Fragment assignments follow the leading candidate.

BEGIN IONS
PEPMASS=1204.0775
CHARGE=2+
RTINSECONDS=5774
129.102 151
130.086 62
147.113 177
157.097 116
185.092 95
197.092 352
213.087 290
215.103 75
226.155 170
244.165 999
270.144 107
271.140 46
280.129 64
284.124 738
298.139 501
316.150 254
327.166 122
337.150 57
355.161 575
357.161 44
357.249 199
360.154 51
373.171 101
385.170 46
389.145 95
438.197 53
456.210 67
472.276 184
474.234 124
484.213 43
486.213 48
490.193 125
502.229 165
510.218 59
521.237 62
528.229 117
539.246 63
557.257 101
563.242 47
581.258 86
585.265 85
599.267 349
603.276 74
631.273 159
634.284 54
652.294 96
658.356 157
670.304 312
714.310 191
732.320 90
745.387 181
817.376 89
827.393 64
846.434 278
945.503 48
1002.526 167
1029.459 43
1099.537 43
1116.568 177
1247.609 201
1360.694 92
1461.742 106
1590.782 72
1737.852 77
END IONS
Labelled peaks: 244.165 y2; 284.124 int(PDA); 355.161 int(PDAA); 298.139 b3-H2O; 197.092 b2-H2O; 599.267 b6; 670.304 b7; 213.087 int(PD); 846.434 y7; 316.150 b3; 1247.609 y11; 357.249 y3; 472.276 y4; 745.387 y6; 147.113 y1; 1116.568 y10; 226.155 y2-H2O; 1002.526 y9; 502.229 int(SWDL); 631.273 int(PDAAFE); 658.356 y5; 129.102 y1-H2O; 490.193 int(TSWD); 474.234 int(VTSW); 528.229 b5; 157.097 int(GV); 1461.742 y13; 652.294 b7-H2O; 185.092 int(PD-CO); 389.145 int(SWD); 1360.694 y12; 817.376 b8; 581.258 b6-H2O; 1737.852 y15; 215.103 b2; 1590.782 y14; 130.086 y1-NH3; 510.218 b5-H2O; 945.503 y8; 385.170 int(TPDA); 271.140 int(NGV); 1029.459 b10-H2O; 1099.537 y10-NH3
Potential peptides: {"[Acetyl]-ATTPDAAFETLMNGVTSWDLPK": "99%"}
Monoisotopic mass: 2406.1413 Da; Error: -0.4 ppm; Backbone bonds with an ion: 19 of 21; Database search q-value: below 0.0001; Protein: TRPM8 channel-associated factor 3 (Tcaf3, Q6QR59); Position in protein: 2-23; Taxon: Mus musculus

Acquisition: The sample was prepared from Mus musculus. Sample conditions: material: prostate; treatment: untreated; time: 8 weeks. Proteins were proteolysed with trypsin. MS/MS on Q Exactive, fragmentation by HCD.